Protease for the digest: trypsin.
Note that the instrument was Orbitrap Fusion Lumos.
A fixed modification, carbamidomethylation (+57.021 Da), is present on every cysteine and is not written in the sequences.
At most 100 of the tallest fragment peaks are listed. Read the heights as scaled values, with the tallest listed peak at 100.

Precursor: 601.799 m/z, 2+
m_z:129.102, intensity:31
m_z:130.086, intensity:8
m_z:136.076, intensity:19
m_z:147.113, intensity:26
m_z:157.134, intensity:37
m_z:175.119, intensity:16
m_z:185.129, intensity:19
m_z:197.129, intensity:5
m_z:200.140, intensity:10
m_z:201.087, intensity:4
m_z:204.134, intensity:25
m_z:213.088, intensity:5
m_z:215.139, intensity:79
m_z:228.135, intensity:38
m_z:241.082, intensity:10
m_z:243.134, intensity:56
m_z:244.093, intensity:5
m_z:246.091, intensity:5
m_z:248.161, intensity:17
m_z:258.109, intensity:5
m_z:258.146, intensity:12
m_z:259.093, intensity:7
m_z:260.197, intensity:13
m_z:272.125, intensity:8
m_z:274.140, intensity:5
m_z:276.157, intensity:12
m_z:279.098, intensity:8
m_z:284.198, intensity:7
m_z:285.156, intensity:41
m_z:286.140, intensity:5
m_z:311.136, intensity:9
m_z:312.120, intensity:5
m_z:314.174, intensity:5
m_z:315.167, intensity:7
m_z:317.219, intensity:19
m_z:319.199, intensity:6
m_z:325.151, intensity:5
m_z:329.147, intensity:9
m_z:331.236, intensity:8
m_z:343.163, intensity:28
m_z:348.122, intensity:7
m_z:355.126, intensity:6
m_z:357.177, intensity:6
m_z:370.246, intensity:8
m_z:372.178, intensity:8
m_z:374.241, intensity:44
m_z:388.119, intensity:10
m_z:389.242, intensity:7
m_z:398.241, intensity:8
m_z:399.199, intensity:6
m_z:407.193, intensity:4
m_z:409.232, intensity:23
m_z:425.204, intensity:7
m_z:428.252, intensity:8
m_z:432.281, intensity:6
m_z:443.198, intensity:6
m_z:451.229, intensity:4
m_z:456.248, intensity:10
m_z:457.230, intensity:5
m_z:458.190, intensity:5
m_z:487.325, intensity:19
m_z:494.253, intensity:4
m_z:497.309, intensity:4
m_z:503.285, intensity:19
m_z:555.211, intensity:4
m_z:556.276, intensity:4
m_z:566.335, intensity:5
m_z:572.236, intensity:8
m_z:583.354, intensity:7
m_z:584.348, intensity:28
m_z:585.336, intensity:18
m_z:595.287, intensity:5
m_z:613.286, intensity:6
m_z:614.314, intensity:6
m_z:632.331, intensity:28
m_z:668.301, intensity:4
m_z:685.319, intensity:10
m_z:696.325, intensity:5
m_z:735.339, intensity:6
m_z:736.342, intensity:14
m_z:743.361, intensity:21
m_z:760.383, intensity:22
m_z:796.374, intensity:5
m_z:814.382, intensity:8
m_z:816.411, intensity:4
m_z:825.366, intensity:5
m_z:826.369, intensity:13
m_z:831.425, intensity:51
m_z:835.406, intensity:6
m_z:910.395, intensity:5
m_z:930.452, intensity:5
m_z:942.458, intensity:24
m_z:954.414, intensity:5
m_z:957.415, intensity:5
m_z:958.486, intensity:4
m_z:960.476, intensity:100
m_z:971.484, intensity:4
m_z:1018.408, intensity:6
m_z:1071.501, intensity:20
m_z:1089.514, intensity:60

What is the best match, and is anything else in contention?
1. IEEAQENIEK [99%]

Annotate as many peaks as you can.
y1-H2O	129.102
y1-NH3	130.086
y1	147.113
NI-CO internal	200.140
EA internal	201.087
a2	215.139
NI internal	228.135
EE-H2O internal	241.082
b2	243.134
EN internal	244.093
QE internal	258.109
y2-H2O	258.146
EE internal	259.093
y2	276.157
EAQ-H2O internal	311.136
EAQ internal	329.147
ENI internal	357.177
b3	372.178
y3	389.242
b4-H2O	425.204
EEAQ internal	458.190
y4	503.285
y5-H2O	614.314
y5	632.331
y6-NH3	743.361
y6	760.383
y7	831.425
y8-H2O	942.458
y8	960.476
y9-H2O	1071.501
y9	1089.514

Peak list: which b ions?
b2 and b3.

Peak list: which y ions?
y1, y2, y3, y4, y5, y6, y7, y8 and y9.

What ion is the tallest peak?
m/z 960.476 = y8; the last 8 residues (EAQENIEK), charge 1+.